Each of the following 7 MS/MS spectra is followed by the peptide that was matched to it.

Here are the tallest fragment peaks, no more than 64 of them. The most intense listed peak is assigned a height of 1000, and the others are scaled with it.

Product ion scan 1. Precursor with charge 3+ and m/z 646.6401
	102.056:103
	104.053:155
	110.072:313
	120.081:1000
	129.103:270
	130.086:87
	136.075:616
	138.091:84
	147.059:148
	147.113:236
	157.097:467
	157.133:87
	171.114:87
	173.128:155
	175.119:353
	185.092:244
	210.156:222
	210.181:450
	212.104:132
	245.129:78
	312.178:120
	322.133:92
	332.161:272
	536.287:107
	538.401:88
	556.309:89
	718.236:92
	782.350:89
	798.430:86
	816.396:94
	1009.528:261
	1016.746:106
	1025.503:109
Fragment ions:
y1+ +R	175.12
y2+ +H	312.18
y4+ +MI	556.31
y6+ +EL	798.43
y8+ +PN	1009.53
b2+ +SP	185.09
b3+ +F	332.16
b6+ +IC[+71.0371]Y	782.35
a2+	157.10
int PN	212.10
int PF	245.13
imm. E	102.06
imm. M	104.05
imm. H	110.07
imm. F	120.08
imm. Y	136.08
Match: SPFIC[+71.0371]YM[+15.9949]PNELMIHR
P(correct): 90%

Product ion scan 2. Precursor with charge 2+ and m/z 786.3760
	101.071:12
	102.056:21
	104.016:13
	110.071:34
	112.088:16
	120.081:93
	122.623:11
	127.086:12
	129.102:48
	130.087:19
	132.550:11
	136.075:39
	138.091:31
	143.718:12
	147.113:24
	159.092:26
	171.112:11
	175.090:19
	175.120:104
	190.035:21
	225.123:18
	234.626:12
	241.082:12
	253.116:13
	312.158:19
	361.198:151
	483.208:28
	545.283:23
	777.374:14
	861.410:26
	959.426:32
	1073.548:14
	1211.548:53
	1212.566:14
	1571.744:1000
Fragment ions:
y1+ +R	175.12
y2+ +W	361.20
y8++	545.28
b2+ +(pyro)-QI	225.12
b4+ +EE	483.21
b10+	1211.55
y7-NH3+	959.43
parent-H2O++	777.37
parent+	1571.74
imm. Q	101.07
imm. E	102.06
imm. R-NH3	112.09
imm. W	159.09
Match: (pyro)-QIEEISERNEWR
P(correct): 90%

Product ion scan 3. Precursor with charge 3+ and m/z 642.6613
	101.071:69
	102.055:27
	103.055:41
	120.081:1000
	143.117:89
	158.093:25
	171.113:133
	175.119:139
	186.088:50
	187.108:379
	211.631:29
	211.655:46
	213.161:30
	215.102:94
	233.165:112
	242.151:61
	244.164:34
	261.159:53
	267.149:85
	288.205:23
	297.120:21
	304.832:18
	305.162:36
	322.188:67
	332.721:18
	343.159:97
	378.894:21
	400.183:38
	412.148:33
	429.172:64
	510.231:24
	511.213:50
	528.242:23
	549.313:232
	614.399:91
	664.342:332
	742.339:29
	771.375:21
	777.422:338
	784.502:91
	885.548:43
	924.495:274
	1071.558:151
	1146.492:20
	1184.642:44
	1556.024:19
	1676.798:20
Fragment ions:
y1+ +R	175.12
y2+ +F	322.19
y4+ +NI	549.31
y5+ +D	664.34
y6+ +I	777.42
y7+ +F	924.50
y8+ +F	1071.56
y9+ +L	1184.64
b2+ +DV	215.10
b3+ +Q	343.16
b4+ +G	400.18
b5+ +Q	528.24
b7+ +DV	742.34
y1-NH3+	158.09
y2-NH3+	305.16
b5-H2O+	510.23
b5-NH3+	511.21
a2+	187.11
int QG	186.09
int VL	213.16
int LF-CO	233.17
int LF	261.16
int QGQD	429.17
imm. Q	101.07
imm. F	120.08
Match: DVQGQDVLFFIDNIFR
P(correct): 99%

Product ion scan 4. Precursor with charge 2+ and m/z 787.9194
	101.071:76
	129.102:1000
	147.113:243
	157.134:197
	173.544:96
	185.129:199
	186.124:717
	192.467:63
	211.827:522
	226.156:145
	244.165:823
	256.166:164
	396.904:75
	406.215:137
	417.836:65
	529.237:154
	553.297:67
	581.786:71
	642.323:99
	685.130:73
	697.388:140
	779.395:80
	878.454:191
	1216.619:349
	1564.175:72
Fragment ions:
y1+ +K	147.11
y2+ +P	244.17
y7+	697.39
b4+	529.24
b5+ +I	642.32
b6+ +H	779.40
b7+ +V	878.45
y1-H2O+	129.10
y2-H2O+	226.16
Match: YDIHIHVPEGAVPK
P(correct): 90%

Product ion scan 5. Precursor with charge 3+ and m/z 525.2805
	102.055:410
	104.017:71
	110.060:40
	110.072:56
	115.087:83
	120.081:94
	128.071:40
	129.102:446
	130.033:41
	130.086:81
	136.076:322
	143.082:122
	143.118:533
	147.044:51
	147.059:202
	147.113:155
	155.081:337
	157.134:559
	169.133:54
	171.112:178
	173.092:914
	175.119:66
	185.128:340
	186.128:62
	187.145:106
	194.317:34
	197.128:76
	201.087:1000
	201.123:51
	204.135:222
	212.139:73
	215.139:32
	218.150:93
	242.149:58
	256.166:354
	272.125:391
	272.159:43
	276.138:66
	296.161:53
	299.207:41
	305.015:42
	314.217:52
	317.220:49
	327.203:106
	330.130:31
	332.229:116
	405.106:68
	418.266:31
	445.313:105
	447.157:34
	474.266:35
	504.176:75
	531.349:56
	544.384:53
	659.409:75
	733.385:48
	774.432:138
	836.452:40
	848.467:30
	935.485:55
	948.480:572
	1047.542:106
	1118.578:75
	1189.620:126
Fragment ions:
y1+ +K	147.11
y2+ +G	204.14
y3+ +K	332.23
y4+ +L	445.31
y5+ +V	544.38
y6+ +D	659.41
y7+ +D	774.43
y8+ +C[+71.0371]	948.48
y9+ +V	1047.54
y10+ +A	1118.58
y11+ +A	1189.62
b2+ +AE	201.09
b3+ +A	272.13
y1-H2O+	129.10
y1-NH3+	130.09
y3-H2O+	314.22
a2+	173.09
int AA-CO	115.09
int AA	143.08
int AV-CO	143.12
int AI-CO	157.13
int AV	171.11
int AI	185.13
int AAV	242.15
int AIA	256.17
int LKG	299.21
int AIAA	327.20
int DDV	330.13
int C[+71.0371]DD	405.11
int VC[+71.0371]DD	504.18
imm. E	102.06
Match: AEAIAAVC[+71.0371]DDVLKGK
P(correct): 90%

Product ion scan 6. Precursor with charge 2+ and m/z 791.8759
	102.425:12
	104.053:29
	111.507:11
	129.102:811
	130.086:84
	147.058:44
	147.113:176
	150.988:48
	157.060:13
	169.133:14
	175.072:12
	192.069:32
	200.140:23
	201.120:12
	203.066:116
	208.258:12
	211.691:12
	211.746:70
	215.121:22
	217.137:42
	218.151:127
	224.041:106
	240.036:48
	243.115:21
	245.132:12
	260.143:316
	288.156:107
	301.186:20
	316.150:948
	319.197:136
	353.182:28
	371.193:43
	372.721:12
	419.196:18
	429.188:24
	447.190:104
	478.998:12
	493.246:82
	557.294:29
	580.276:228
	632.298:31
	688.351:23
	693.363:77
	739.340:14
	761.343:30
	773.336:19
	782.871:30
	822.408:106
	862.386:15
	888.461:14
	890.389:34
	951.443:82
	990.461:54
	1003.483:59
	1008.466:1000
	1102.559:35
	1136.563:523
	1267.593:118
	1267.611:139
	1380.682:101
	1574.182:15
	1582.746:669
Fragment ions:
y1+ +K	147.11
y2+ +A	218.15
y3+ +T	319.20
y4+ +C[+71.0371]	493.25
y5+ +S	580.28
y6+ +I	693.36
y7+ +E	822.41
y8+ +E	951.44
y9+ +G	1008.47
y10+ +K	1136.56
y11+ +M	1267.59
y12+ +I	1380.68
b2+ +SD	203.07
b3+ +I	316.15
b4+ +M	447.19
b6+ +KG	632.30
b7+ +E	761.34
b8+ +E	890.39
b9+ +I	1003.48
y1-H2O+	129.10
y1-NH3+	130.09
y2-H2O+	200.14
y2-NH3+	201.12
y3-H2O+	301.19
y9-H2O+	990.46
a2+	175.07
a3+	288.16
a4+	419.20
parent-H2O++	782.87
parent+	1582.75
int IM-CO	217.14
int IM	245.13
int MK	260.14
imm. M	104.05
Match: SDIMKGEEISC[+71.0371]TAK
P(correct): 90%

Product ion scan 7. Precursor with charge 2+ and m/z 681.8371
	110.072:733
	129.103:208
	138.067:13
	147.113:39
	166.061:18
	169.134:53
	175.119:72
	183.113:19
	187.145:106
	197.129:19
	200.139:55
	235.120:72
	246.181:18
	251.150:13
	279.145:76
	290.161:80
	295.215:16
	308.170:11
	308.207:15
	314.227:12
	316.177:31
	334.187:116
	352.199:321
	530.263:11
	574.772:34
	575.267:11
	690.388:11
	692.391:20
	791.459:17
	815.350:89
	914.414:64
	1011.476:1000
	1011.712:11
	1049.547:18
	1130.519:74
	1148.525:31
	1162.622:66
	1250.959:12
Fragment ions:
y1+ +R	175.12
y6+	815.35
y7+ +V	914.41
y8+ +P	1011.48
y9+ +H	1148.53
y9++	574.77
b3+ +TIH	352.20
y9-H2O+	1130.52
b2-H2O+	197.13
b3-H2O+	334.19
a2+	187.15
int HP	235.12
int IH	251.15
imm. H	110.07
Match: TIHPVTC[+71.0371]YAMR
P(correct): 90%

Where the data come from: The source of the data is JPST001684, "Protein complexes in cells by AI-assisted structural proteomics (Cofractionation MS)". The sample derives from Bacillus subtilis subsp. subtilis str. 168. Cleaved with trypsin. The measurements were made on Q Exactive.